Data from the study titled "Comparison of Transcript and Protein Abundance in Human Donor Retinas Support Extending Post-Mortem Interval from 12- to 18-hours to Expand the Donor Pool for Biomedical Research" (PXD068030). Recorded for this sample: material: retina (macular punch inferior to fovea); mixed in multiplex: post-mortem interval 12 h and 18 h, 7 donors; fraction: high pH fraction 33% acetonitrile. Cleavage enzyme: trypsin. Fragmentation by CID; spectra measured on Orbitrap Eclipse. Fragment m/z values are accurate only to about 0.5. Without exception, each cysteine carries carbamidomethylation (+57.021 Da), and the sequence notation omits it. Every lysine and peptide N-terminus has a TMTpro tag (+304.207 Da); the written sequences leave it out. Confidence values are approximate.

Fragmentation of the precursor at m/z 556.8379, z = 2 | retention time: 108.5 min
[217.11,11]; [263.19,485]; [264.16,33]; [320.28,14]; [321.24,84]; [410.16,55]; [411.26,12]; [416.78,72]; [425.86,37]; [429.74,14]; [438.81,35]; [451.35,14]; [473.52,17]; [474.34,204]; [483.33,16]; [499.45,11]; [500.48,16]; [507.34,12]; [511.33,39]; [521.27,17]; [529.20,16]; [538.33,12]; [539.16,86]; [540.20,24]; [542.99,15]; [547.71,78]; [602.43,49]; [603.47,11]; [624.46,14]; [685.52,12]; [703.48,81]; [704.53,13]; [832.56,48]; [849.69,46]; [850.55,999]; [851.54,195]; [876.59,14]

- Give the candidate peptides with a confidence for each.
  1. ALLTFPF | almost certain, 98%

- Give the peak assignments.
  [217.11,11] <?>; [263.19,485] <y2>; [264.16,33] <?>; [320.28,14] <?>; [321.24,84] <?>; [410.16,55] <y3>; [411.26,12] <y3 isotope>; [416.78,72] <?>; [425.86,37] <?>; [429.74,14] <?>; [438.81,35] <?>; [451.35,14] <?>; [473.52,17] <?>; [474.34,204] <?>; [483.33,16] <?>; [499.45,11] <?>; [500.48,16] <?>; [507.34,12] <?>; [511.33,39] <y4>; [521.27,17] <?>; [529.20,16] <?>; [538.33,12] <?>; [539.16,86] <?>; [540.20,24] <?>; [542.99,15] <?>; [547.71,78] <precursor-H2O++>; [602.43,49] <b3>; [603.47,11] <b3 isotope>; [624.46,14] <?>; [685.52,12] <?>; [703.48,81] <b4>; [704.53,13] <b4 isotope>; [832.56,48] <b5-H2O>; [849.69,46] <?>; [850.55,999] <b5>; [851.54,195] <b5 isotope>; [876.59,14] <?>

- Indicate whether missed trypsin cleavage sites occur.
  Zero.

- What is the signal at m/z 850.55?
  Identity of m/z 850.55: b5 - the first 5 residues (ALLTF), charge 1+.

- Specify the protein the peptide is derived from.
  Trafficking protein particle complex subunit 10 (TRAPPC10, P48553), residues 80 to 86.

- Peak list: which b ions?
  b3, b4 and b5.